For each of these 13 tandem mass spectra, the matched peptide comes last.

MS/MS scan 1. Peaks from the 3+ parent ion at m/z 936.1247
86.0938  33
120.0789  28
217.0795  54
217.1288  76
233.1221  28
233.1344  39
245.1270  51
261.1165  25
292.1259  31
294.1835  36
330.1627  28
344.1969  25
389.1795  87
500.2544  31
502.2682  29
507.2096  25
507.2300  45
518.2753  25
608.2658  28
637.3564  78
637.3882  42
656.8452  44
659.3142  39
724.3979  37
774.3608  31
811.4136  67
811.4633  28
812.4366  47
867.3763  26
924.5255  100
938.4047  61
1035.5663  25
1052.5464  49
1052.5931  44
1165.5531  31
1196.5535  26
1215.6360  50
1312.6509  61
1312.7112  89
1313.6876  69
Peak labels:
y2 +FK: 294.18
y6: 724.40
y8 +IS: 924.53
y9 +Q: 1052.59
y10 +Y: 1215.64
y11 +P: 1312.71
y11++: 656.85
b2 +TD: 217.08
b3 +L: 330.16
y9-NH3: 1035.57
y9-NH3++: 518.28
int. PFV: 344.20
int. PYQ: 389.18
int. PFFDT: 608.27
immonium L/I: 86.09
immonium F: 120.08
Match: TDLPFFDTC(cam)VANLPYQISSPFVFK - strong
Modified residues: carbamidomethylation on C9; Chemical formula: C133H192N28O37S; Order taken from the database: T1-D2, P4-L13, I17-S18, S19-V22, F23-K24

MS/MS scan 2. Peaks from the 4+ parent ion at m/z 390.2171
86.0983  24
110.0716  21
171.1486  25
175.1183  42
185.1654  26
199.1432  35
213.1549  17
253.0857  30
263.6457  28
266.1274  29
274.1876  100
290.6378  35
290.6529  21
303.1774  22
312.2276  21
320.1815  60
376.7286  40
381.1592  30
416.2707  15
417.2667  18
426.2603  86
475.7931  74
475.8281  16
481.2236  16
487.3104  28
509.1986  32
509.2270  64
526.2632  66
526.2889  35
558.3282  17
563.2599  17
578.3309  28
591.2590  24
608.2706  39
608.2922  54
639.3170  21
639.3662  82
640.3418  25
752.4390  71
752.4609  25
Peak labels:
y1 +R: 175.12
y2 +V: 274.19
y4 +HD: 526.26
y5 +L: 639.37
y5++: 320.18
y6 +L: 752.44
y6++: 376.73
y7++ +V: 426.26
y8++ +V: 475.79
b3 +AGH: 266.13
b4 +D: 381.16
b6 +QV: 608.27
b6-NH3: 591.26
int. VV-CO: 171.15
int. VV: 199.14
int. VVL: 312.23
immonium L/I: 86.10
immonium H: 110.07
Match: AGHDQVVVLLHDVR - very strong
Modified residues: none; Chemical formula: C68H112N22O20; Order taken from the database: A1-H3, Q5-V6, H11-D12

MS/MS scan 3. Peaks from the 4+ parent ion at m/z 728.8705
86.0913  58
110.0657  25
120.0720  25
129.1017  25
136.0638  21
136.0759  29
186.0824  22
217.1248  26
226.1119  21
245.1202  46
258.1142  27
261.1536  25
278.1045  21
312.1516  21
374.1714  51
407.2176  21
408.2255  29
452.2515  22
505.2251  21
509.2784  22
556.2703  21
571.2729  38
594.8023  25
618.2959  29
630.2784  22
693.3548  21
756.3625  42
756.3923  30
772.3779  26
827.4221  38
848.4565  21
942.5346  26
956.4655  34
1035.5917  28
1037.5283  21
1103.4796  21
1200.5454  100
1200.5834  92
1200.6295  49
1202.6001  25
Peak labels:
y2 +NK: 261.15
y3 +F: 408.23
y6 +GQY: 756.36
y8 +EA: 956.47
y10 +PF: 1200.58
b5: 556.27
b10: 1035.59
y1-H2O: 129.10
b8-NH3: 848.46
int. PFE: 374.17
immonium Y: 136.08
Match: NPTDKPVIGISTYNIVPFEAGQYFNK - strong
Modified residues: none; Chemical formula: C135H202N32O40; Order taken from the database: N1-K5, P6-I10, S11-V16, P17-F18, E19-A20, G21-Y23, N25-K26

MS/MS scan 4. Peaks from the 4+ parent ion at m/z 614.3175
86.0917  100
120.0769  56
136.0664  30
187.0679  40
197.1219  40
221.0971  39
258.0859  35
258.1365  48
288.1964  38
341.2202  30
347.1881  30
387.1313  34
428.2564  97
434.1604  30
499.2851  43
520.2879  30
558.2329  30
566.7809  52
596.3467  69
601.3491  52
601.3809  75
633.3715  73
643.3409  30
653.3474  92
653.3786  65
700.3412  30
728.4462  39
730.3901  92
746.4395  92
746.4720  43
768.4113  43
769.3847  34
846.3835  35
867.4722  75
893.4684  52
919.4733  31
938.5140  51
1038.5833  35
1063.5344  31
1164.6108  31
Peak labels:
y4: 428.26
y6 +PA: 596.35
y7 +G: 653.38
y8 +D: 768.41
y9 +V: 867.47
y10 +A: 938.51
b2 +DA: 187.07
int. PATLH: 520.29
int. PATLHL: 633.37
Match: DAVPATLHLLPC(cam)EVAVDGPAPVGR - strong
Modified residues: carbamidomethylation on C12; Chemical formula: C108H176N30O33S; Order taken from the database: D1-A2, V3-V14, P19-A20, P21-R24

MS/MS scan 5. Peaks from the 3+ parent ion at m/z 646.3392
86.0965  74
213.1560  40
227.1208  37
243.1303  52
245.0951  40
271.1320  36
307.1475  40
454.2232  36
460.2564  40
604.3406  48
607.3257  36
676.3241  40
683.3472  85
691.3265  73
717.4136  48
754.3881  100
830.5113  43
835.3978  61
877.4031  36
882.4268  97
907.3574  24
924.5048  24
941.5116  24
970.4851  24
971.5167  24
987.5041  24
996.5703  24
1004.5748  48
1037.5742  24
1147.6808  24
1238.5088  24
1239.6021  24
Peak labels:
y5: 604.34
y6 +L: 717.41
y7 +I: 830.51
b2 +IV: 213.16
b6: 691.33
immonium L/I: 86.10
Match: IVEEGYTLSDILNEITK - strong
Modified residues: none; Chemical formula: C86H141N19O31; Order taken from the database: I1-V2, E3-Y6, T7-D10, N13-K17

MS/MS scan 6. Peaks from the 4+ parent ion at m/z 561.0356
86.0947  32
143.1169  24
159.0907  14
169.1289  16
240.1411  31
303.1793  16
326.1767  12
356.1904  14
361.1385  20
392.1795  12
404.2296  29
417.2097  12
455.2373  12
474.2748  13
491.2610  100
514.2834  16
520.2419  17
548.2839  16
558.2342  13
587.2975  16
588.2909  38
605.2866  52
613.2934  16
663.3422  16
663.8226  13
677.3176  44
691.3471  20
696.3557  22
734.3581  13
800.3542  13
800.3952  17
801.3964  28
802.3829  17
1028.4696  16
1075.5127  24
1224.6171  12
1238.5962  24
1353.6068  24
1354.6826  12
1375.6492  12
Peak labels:
y2 +QR: 303.18
y3 +T: 404.23
y4 +S: 491.26
y10: 1238.60
y11 +H: 1375.65
y5-H2O: 587.30
a2: 143.12
immonium L/I: 86.09
immonium W: 159.09
Match: GIPVELWAHYVEELNSTQR - strong
Modified residues: none; Chemical formula: C101H153N27O31; Order taken from the database: G1-A8, Y10-N15, Q18-R19

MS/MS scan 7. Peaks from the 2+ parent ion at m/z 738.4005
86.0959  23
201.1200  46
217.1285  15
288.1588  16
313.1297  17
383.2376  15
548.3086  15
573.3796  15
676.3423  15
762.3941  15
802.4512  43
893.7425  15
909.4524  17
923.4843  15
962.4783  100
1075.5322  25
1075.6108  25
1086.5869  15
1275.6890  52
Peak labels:
y7: 802.45
y8 +C(cam): 962.48
y11 +SLI: 1275.69
b2 +SL: 201.12
b3 +S: 288.16
immonium L/I: 86.10
Match: SLSLIC(cam)GALSWLR - strong
Modified residues: carbamidomethylation on C6; Chemical formula: C66H110N18O18S; Order taken from the database: S1-L2, G7-R13

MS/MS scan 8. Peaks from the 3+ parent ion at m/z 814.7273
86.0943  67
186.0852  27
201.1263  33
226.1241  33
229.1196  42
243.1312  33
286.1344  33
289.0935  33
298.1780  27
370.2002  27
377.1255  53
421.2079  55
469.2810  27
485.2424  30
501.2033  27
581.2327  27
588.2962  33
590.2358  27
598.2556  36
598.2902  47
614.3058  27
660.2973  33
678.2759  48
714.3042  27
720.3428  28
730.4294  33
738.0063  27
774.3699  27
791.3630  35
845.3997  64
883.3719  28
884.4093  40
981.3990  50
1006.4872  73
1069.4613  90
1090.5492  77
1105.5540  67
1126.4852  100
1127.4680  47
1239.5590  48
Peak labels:
y4: 598.26
y9: 1069.46
y10 +G: 1126.49
y11 +L: 1239.56
b2 +ID: 229.12
b6: 720.34
b10: 1090.55
y3-NH3: 421.21
y4-NH3: 581.23
b5-H2O: 588.30
b7-NH3: 774.37
b8-NH3: 845.40
a2: 201.13
int. NA: 186.09
immonium L/I: 86.09
Match: IDTYLNAALDLLGGEDGLC(cam)QYK - strong
Modified residues: carbamidomethylation on C19; Chemical formula: C107H168N26O37S; Order taken from the database: I1-D2, T3-N6, A7-D10, G14-L18, C19-K22

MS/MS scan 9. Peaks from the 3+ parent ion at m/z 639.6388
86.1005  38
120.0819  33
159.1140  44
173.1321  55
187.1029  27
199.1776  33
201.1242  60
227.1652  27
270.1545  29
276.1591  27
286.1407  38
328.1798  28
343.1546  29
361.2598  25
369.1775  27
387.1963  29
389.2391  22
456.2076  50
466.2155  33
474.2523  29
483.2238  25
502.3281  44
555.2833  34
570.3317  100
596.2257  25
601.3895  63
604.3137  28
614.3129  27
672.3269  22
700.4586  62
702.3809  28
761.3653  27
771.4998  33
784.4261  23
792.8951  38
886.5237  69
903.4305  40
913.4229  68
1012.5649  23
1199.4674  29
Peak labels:
y2 +EK: 276.16
y3 +L: 389.24
y4 +I: 502.33
y5 +V: 601.39
y6 +V: 700.46
y7 +A: 771.50
y8 +D: 886.52
b3 +VNE: 343.15
y12-NH3++: 614.31
b5-H2O: 483.22
b13-H2O: 1199.47
int. DAV: 286.14
Match: VNEASGDGDGEDAVVILEK - strong
Modified residues: none; Chemical formula: C79H129N21O34; Order taken from the database: V1-E3, A4-E11, E18-K19

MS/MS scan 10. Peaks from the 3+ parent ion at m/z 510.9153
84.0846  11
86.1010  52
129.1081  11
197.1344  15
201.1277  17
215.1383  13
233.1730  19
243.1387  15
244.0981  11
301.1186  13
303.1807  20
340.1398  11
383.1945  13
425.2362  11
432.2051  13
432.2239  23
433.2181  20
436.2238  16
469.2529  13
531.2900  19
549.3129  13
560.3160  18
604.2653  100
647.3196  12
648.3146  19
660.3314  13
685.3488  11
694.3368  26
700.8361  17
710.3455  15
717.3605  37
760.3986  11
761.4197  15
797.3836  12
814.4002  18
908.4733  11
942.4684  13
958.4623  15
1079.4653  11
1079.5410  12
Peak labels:
y3 +GAR: 303.18
y4 +E: 432.22
y6 +GD: 604.27
y7 +L: 717.36
b2 +EL: 243.14
b7: 685.35
b8 +E: 814.40
b4-H2O: 425.24
b8-NH3: 797.38
a2: 215.14
int. GNE: 301.12
Match: ELSLAGNELGDEGAR - strong
Modified residues: none; Chemical formula: C62H103N19O26; Order taken from the database: E1-L2, S3-N7, G10-D11, G13-R15

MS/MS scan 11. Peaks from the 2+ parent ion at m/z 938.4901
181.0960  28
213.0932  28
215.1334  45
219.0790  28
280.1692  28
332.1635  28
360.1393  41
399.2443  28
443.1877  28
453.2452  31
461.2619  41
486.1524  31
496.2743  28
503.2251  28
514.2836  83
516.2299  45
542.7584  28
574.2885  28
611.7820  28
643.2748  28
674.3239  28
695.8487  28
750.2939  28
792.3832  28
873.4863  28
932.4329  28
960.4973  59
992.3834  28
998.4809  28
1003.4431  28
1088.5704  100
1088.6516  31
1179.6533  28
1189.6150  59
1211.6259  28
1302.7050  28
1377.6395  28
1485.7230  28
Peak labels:
y9: 1088.57
y10 +T: 1189.62
y11 +L: 1302.71
b2 +M(ox)A: 219.08
b3 +L: 332.16
b5 +EL: 574.29
Match: M(ox)ALELLTQEFGIPIER - strong
Modified residues: oxidation on M1; Chemical formula: C84H138N20O26S; Order taken from the database: M1-A2, E4-L5, Q8-R16

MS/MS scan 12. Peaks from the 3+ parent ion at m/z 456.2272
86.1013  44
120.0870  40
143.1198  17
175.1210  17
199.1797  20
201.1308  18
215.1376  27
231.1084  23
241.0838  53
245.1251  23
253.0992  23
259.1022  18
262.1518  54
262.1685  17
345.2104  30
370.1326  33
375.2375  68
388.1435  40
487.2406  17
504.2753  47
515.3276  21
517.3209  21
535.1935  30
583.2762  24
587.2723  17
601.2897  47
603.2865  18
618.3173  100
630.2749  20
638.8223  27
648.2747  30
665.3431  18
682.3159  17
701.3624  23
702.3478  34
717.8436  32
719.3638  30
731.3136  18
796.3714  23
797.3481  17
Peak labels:
y1 +R: 175.12
y2 +S: 262.15
y3 +L: 375.24
y4 +E: 504.28
y5 +N: 618.32
y6 +T: 719.36
b4: 535.19
b5 +L: 648.27
y2-NH3: 245.13
y5-NH3: 601.29
y6-H2O: 701.36
y6-NH3: 702.35
b2-H2O: 241.08
b5-H2O: 630.27
b6-H2O: 731.31
int. LT: 215.14
Match: EEEFLTNELSR - strong
Modified residues: none; Chemical formula: C58H91N15O23; Order taken from the database: E1-F4

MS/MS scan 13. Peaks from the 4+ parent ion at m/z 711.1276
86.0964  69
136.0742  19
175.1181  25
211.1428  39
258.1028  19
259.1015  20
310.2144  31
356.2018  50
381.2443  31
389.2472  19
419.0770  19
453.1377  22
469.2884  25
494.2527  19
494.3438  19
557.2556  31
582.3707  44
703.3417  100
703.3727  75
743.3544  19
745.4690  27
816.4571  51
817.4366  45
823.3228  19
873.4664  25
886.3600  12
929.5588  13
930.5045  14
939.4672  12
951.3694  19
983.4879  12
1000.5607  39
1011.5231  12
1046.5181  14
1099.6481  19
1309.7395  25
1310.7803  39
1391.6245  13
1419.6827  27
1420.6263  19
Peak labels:
y3 +ELK: 389.25
y6 +GEQ: 703.37
y7 +I: 816.46
y8 +I: 929.56
y9 +A: 1000.56
y10 +V: 1099.65
b4: 469.29
b5 +L: 582.37
b12: 1419.68
int. PLV: 310.21
int. PLVAI: 494.34
immonium L/I: 86.10
immonium Y: 136.07
Match: LLNQLQYC(cam)EEAGIPLVAIIGEQELK - strong
Modified residues: carbamidomethylation on C8; Chemical formula: C127H209N31O40S; Order taken from the database: L1-Q4, Q6-G12, I13-L15, G20-Q22, E23-K25

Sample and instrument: Sample source (organism): Homo sapiens. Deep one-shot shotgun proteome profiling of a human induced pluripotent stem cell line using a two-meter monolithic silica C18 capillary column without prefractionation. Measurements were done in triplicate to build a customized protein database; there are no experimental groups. Tryptic digest of 4 µg cell lysate injected directly onto a 2 m, 100 µm i.d. monolithic silica C18 capillary column; 8 h gradient at 500 nL/min; TripleTOF 5600; triplicate measurements. Protein cleavage by trypsin. The experiment used TripleTOF 5600 as its mass spectrometer.